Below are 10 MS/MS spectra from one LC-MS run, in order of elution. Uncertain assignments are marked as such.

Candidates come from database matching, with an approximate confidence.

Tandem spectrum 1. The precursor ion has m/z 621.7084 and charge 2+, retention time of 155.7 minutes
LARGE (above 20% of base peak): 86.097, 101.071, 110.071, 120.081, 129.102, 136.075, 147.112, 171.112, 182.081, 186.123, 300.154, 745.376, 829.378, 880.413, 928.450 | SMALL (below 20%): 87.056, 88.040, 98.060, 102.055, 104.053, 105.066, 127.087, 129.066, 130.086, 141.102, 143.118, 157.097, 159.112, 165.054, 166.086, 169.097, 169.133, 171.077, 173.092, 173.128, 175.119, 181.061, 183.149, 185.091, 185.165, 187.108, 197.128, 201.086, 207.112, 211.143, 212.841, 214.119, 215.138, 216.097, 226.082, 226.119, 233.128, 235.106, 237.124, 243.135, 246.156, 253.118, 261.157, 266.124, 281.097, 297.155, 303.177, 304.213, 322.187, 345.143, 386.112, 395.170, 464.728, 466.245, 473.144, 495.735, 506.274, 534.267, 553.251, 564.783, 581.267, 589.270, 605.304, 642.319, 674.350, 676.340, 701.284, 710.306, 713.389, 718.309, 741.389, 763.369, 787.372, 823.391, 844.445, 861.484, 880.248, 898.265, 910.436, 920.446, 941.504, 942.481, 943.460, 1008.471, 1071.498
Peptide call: SC[+58.0055]HSC[+58.0055]YTYY [55%]
Explained peaks: 182.081 y1; 345.143 y2; 386.112 b3; 473.144 b4; 898.265 b7; 110.071 imm(H); 136.075 imm(Y)

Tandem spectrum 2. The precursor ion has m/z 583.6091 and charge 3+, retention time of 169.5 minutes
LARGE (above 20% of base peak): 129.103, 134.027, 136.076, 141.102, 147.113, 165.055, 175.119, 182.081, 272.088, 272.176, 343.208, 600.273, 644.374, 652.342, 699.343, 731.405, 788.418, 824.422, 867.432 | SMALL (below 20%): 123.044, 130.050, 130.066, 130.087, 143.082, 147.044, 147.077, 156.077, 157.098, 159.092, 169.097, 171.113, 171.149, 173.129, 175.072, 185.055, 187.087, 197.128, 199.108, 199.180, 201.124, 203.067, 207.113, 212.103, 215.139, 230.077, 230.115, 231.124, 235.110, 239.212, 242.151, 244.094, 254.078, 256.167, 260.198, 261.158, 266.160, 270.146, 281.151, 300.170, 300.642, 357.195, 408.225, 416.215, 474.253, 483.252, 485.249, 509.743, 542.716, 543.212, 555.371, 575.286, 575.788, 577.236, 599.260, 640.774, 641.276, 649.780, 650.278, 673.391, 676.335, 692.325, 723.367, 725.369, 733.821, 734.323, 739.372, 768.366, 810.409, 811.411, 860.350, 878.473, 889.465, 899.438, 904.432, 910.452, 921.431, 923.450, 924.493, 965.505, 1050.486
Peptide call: DRVNDVC[+58.0055]TN[+0.9840]GQDLIK [99%]
Molecular formula: C70H117N21O29S
Calculated mass: 1747.8047 Da
Intensity explained: 24%
Residues whose order the peaks leave open: D1-N4, G10-L13
Explained peaks: 147.113 y1; 260.198 y2; 673.391 y6; 788.418 y7; 889.465 y8; 1050.486 y9; 575.286 y10(2+); 485.249 b4; 600.273 b5; 300.642 b5(2+); 699.343 b6; 860.350 b7; 129.103 y1-18; 130.087 y1-17; 300.170 y5-17(2+); 343.208 a3

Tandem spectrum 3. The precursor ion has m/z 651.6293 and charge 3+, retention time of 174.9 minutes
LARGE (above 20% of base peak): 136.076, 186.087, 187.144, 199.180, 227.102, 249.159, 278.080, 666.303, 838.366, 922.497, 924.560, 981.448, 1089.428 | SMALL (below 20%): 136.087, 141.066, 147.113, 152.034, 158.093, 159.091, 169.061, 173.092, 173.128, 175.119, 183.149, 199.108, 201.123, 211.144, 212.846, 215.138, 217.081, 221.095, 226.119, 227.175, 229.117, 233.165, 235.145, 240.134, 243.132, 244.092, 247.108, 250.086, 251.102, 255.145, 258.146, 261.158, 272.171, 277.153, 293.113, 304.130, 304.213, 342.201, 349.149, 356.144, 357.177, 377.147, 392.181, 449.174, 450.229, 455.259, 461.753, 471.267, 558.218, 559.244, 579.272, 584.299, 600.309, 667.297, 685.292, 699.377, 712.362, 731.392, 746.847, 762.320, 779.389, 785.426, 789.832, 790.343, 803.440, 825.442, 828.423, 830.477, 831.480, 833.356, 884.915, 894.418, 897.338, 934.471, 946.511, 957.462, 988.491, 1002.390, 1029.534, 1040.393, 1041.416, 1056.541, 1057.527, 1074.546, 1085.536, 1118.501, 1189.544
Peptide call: YLPEEMAHSDISETSSR at M+1 [99%]
Molecular formula: C81H126N22O32S
Calculated mass: 1950.8629 Da
Intensity explained: 31%
Organism: Callithrix jacchus
Residues whose order the peaks leave open: Y1-L2, E4-M6, T14-S16
Explained peaks: 175.119 y1; 450.229 y4; 579.272 y5; 666.303 y6; 779.389 y7; 894.418 y8; 981.448 y9; 1118.501 y10; 1189.544 y11; 789.832 y14(2+); 838.366 y15(2+); 559.244 y15(3+); 277.153 b2; 158.093 y1-17; 249.159 a2; 356.144 int(PEE); 558.218 int(PEEMA); 136.076 imm(Y)

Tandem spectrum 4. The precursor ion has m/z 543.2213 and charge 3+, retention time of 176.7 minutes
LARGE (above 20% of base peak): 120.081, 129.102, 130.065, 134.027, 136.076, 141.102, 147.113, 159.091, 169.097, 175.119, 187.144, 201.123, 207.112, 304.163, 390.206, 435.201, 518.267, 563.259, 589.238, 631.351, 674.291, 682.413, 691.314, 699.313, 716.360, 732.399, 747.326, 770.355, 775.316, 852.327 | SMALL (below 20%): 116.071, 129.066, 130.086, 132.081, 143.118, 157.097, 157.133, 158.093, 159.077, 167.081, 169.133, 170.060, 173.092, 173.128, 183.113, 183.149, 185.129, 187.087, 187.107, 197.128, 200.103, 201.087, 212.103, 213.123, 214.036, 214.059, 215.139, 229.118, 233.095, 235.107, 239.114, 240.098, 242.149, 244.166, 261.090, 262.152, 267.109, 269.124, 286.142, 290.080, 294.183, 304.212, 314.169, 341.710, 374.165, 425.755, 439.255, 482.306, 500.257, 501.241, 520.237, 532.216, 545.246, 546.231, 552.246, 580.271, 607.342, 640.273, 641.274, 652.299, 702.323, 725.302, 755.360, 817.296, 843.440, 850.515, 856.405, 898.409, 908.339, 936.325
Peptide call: DRMEGWC[+58.0055]QQMER at M+1 [99%]
Molecular formula: C64H99N21O23S3
Calculated mass: 1625.6385 Da
Intensity explained: 26%
Organism: Callithrix jacchus
Residues whose order the peaks leave open: D1-E4
Explained peaks: 175.119 y1; 304.163 y2; 435.201 y3; 563.259 y4; 691.314 y5; 852.327 y6; 532.216 b4; 589.238 b5; 775.316 b6; 936.325 b7; 158.093 y1-17; 545.246 y4-18; 546.231 y4-17; 674.291 y5-17; 747.326 a6; 908.339 a7; 159.091 imm(W)

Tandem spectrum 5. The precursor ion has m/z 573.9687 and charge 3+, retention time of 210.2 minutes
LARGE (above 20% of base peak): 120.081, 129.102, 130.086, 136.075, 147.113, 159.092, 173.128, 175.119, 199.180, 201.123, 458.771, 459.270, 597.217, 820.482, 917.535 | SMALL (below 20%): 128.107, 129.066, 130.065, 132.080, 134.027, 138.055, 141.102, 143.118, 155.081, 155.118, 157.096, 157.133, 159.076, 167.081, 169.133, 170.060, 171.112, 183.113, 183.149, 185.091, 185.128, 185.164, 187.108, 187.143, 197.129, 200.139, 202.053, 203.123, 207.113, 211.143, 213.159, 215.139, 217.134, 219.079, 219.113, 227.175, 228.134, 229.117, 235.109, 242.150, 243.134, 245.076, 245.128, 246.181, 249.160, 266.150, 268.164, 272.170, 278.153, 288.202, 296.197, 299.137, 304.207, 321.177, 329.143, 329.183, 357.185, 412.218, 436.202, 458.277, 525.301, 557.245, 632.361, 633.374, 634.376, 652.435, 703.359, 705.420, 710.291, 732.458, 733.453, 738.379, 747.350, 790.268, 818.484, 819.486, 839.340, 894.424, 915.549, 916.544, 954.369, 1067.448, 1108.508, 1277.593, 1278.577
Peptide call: VTLKPILDEIC[+58.0055]DSSK at M+1 [99%]
Molecular formula: C74H127N17O27S
Calculated mass: 1717.8808 Da
Intensity explained: 27%
Organism: Callithrix jacchus
Residues whose order the peaks leave open: V1-T2, L3-K4, P5-I6
Explained peaks: 147.113 y1; 321.177 y3; 436.202 y4; 597.217 y5; 710.291 y6; 839.340 y7; 954.369 y8; 1067.448 y9; 1277.593 y11; 201.123 b2; 652.435 b6; 129.102 y1-18; 130.086 y1-17; 183.113 b2-18; 296.197 b3-18; 173.128 a2

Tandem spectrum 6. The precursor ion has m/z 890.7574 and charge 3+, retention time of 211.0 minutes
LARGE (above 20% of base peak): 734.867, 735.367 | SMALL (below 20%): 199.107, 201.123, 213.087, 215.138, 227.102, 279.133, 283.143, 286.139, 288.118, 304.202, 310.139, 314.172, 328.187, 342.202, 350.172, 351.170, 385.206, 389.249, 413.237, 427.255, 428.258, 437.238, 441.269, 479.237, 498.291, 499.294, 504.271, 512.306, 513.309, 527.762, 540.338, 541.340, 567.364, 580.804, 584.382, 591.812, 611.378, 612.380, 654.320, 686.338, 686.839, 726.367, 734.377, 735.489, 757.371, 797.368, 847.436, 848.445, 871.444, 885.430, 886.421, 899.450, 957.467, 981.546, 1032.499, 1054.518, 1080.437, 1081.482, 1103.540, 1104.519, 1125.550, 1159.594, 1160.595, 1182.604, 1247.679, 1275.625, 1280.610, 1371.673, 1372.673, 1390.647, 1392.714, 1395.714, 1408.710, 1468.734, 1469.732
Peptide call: KEIEDAAQFATADPEPPLEELGYH [90%]
Molecular formula: C119H176N28O42
Calculated mass: 2669.2497 Da
Intensity explained: 15%
Residues whose order the peaks leave open: K1-A6, T11-A12, P14-E15, P17-H24
Explained peaks: 957.467 y8; 479.237 y8(2+); 1054.518 y9; 527.762 y9(2+); 1280.610 y11; 686.338 b6; 757.371 b7; 885.430 b8; 1032.499 b9; 1103.540 b10; 1275.625 b12; 1390.647 b13

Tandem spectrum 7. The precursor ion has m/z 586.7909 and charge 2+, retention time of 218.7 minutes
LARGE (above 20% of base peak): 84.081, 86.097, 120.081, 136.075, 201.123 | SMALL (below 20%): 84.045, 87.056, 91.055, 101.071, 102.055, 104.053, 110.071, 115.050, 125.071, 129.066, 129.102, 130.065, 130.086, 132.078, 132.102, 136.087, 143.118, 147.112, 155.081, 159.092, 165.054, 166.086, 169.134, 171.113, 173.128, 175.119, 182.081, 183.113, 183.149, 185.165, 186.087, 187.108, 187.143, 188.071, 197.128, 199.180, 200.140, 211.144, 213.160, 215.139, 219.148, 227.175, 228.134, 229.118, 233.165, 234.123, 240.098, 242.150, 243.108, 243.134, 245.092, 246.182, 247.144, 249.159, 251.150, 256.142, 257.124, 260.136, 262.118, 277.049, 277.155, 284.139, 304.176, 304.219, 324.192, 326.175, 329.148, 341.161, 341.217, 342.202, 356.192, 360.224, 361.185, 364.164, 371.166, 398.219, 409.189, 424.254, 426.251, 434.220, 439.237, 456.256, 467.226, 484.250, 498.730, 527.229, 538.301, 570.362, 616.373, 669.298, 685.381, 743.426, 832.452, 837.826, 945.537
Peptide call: GGQQLVFNFY [70%]
Explained peaks: 182.081 y1; 329.148 y2; 115.050 b2; 243.108 b3; 371.166 b4; 484.250 b5; 467.226 b5-17; 87.056 a2; 456.256 a5; 341.217 int(QLV); 360.224 int(LVF); 361.185 int(VFN); 84.045 imm(Q-17); 86.097 imm(L/I); 101.071 imm(Q); 120.081 imm(F); 136.075 imm(Y)

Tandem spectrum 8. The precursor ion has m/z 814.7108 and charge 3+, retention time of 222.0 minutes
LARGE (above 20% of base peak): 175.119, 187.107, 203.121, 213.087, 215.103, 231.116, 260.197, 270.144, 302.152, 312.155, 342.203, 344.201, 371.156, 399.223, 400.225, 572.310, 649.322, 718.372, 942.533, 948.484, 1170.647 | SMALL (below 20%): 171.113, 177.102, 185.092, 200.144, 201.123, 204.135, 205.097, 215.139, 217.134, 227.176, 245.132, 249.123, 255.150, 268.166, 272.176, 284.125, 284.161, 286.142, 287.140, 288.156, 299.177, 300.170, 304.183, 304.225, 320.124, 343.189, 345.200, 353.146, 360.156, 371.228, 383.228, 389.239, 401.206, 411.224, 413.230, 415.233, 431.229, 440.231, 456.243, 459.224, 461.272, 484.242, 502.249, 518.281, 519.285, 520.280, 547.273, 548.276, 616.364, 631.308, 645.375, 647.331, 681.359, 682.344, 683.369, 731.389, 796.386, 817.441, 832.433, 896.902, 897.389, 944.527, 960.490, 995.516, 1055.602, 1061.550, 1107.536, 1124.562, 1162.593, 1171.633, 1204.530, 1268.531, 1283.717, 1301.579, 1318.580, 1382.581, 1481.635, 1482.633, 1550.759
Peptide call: DVSSLFPDVVNC[+58.0055]M[+15.9949]QTDNLELK at M+1 [98%]
Molecular formula: C103H165N25O39S2
Calculated mass: 2440.1138 Da
Intensity explained: 35%
Residues whose order the peaks leave open: D1-V2, S3-L5, P7-V10, N17-L18, L20-K21
Explained peaks: 260.197 y2; 389.239 y3; 616.364 y5; 731.389 y6; 832.433 y7; 960.490 y8; 1107.536 y9; 1268.531 y10; 1382.581 y11; 896.902 y15(2+); 215.103 b2; 502.249 b5; 649.322 b6; 1481.635 b13; 371.228 y3-18; 300.170 y5-17(2+); 1318.580 y11-64; 284.125 b3-18; 371.156 b4-18; 484.242 b5-18; 631.308 b6-18; 187.107 a2; 270.144 int(SSL-18); 288.156 int(SSL); 312.155 int(PDV); 360.156 int(FPD); 411.224 int(PDVV); 459.224 int(FPDV); 1482.633 b13 isotope

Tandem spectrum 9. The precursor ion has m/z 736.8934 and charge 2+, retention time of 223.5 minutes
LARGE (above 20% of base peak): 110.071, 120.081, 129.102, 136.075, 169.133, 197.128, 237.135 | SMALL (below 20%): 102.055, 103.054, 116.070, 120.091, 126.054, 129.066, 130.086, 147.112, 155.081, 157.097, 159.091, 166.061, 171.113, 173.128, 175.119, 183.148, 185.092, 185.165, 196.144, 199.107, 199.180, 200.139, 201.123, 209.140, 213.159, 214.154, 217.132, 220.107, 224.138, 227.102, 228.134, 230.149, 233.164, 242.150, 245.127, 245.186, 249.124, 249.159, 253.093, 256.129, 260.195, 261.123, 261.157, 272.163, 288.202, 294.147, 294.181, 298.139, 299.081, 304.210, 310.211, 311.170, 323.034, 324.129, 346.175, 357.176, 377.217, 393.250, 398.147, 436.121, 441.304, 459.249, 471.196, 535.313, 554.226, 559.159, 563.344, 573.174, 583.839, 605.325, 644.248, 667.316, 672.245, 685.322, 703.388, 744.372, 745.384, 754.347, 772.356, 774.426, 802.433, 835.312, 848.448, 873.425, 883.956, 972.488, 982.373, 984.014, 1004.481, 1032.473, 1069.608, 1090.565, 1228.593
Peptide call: DHAFTLSPYPVIL [85%]
Molecular formula: C71H105N15O19
Calculated mass: 1471.7711 Da
Intensity explained: 30%
Organism: Callithrix jacchus
Residues whose order the peaks leave open: D1-H2, T5-L6, P8-Y9, P10-V11
Explained peaks: 245.186 y2; 441.304 y4; 253.093 b2; 324.129 b3; 471.196 b4; 685.322 b6; 772.356 b7; 1032.473 b9; 1228.593 b11; 554.226 b5-18; 667.316 b6-18; 754.347 b7-18; 1004.481 a9; 310.211 int(PVI); 110.071 imm(H); 120.081 imm(F); 136.075 imm(Y)

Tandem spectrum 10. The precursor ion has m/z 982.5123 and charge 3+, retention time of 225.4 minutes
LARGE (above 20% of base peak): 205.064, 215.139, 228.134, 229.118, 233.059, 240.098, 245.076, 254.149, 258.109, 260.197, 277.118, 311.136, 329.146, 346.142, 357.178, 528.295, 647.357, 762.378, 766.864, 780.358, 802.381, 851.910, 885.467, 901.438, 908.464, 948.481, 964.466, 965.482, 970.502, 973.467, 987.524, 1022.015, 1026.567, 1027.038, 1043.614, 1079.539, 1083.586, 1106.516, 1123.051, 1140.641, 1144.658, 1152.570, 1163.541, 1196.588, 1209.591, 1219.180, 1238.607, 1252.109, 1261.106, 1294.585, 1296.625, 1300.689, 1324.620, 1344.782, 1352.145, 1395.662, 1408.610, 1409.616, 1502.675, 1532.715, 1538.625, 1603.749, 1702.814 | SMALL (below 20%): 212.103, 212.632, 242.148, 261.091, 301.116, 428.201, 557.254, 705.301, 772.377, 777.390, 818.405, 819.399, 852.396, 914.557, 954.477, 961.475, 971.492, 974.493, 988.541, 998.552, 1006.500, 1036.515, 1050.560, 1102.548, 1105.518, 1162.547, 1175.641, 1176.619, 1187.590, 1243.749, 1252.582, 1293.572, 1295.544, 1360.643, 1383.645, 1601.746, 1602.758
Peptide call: AC[+58.0055]IYSALILHDDEVTVTEDKINALIK [99%]
Molecular formula: C130H213N31O44S
Calculated mass: 2944.5103 Da
Intensity explained: 24%
Residues whose order the peaks leave open: A1-C2, A6-L7, H10-E13, D19-L24, I25-K26
Explained peaks: 260.197 y2; 914.557 y8; 1043.614 y9; 1144.658 y10; 1243.749 y11; 1344.782 y12; 970.502 y17(2+); 1027.038 y18(2+); 1083.586 y19(2+); 1175.641 y21(2+); 1219.180 y22(2+); 1300.689 y23(2+); 233.059 b2; 346.142 b3; 780.358 b7; 1502.675 b13; 1601.746 b14; 1702.814 b15; 851.910 b15(2+); 901.438 b16(2+); 1026.567 y9-17; 205.064 a2; 1602.758 b14 isotope

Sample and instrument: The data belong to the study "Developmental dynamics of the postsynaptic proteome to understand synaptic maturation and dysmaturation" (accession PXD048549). Organisms in this study: Callithrix jacchus and Mus musculus. The study tracks how the protein composition of the postsynaptic density changes during brain development in mice (2 to 12 weeks) and common marmosets (0 to 24 months) using label-free proteomics of purified postsynaptic density fractions. This dataset holds a single marmoset brain run, so it supports no within-dataset comparison. Postsynaptic density purified by differential and sucrose gradient centrifugation; reduction, carboxymethylation, desalting, trypsin digestion; nano-LC C18 250 min gradient on Q Exactive HF-X, positive mode, top-10 data-dependent acquisition, label-free quantification. Peptides were generated by digestion with trypsin. The instrument was Q Exactive HF-X, and the fragmentation method was HCD.